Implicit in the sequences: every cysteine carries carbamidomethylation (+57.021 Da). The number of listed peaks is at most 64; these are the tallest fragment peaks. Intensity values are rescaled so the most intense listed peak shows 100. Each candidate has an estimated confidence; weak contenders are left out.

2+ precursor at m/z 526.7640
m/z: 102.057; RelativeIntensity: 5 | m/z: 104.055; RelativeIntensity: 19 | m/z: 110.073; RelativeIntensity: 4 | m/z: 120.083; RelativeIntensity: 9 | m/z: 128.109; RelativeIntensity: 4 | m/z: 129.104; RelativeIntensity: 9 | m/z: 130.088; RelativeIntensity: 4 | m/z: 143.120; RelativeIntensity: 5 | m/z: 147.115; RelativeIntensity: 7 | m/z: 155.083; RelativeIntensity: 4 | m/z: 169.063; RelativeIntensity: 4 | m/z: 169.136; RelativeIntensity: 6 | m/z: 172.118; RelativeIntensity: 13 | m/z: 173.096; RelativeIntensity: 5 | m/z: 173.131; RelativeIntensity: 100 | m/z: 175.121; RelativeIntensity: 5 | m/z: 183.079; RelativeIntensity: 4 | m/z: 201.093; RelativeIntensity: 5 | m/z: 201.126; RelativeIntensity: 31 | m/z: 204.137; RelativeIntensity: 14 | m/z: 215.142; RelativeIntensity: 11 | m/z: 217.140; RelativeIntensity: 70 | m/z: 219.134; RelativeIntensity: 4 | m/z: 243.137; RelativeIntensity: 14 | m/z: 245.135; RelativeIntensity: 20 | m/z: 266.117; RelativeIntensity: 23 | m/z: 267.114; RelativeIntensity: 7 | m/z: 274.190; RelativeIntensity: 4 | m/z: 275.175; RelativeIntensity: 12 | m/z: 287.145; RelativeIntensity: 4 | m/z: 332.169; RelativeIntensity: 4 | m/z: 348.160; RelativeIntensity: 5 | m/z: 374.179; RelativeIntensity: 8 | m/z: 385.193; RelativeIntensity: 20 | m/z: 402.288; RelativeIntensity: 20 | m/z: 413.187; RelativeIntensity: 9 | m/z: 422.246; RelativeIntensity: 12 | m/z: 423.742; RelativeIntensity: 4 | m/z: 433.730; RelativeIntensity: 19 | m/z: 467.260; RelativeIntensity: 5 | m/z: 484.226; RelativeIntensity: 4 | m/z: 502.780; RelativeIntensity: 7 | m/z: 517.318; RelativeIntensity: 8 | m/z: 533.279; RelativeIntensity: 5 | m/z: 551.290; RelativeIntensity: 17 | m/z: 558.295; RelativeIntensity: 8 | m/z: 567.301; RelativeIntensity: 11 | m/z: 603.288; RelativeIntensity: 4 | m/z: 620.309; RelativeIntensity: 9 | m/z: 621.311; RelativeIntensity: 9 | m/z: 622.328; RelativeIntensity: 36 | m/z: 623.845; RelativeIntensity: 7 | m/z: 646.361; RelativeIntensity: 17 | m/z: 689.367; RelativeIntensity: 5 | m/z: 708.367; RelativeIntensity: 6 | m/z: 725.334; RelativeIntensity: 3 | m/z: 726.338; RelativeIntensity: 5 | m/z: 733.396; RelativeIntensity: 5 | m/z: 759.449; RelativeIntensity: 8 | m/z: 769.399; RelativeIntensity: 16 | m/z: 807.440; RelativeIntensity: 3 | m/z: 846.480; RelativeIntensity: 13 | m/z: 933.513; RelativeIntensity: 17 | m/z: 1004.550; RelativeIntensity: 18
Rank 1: EGPFAEFAGK
Certainty: 99%
Monoisotopic mass: 1051.4975 Da | Precursor mass error: +15.2 ppm | Taxon: Brochothrix thermosphacta | Neutral mass: 1051.513 Da
Assigned peaks: a1 at 102.057, imm F at 120.083, y1-H2O at 129.104, y1-NH3 at 130.088, y1 at 147.115, b2-H2O at 169.063, y2 at 204.137, b3-H2O at 266.117, y3 at 275.175, internal-FAE at 348.160, b4-H2O at 413.187, y4 at 422.246, y8++ at 433.730, b5-H2O at 484.226, y5-H2O at 533.279, y5 at 551.290, y6 at 622.328, y7 at 769.399
Probably co-isolated: SLMIEASSIEDVRK, 3+, precursor 526.62. Ions: b2 at 201.126, b3 at 332.169, y3 at 402.288, y4 at 517.318, y5 at 646.361, y6 at 759.449, y7 at 846.480, y8 at 933.513, y9 at 1004.550

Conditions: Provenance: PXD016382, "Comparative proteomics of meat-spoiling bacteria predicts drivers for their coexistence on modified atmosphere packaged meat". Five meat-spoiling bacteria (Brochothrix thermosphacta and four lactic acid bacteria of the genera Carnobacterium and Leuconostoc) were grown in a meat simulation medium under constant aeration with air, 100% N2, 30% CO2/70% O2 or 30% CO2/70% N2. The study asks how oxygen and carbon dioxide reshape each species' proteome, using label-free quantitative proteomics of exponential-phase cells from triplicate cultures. Sample details: material: bacterial cells; medium: meat simulation medium; time: exponential growth phase. Proteins were proteolysed with trypsin. MS instrument: Q Exactive HF-X | fragmentation: HCD.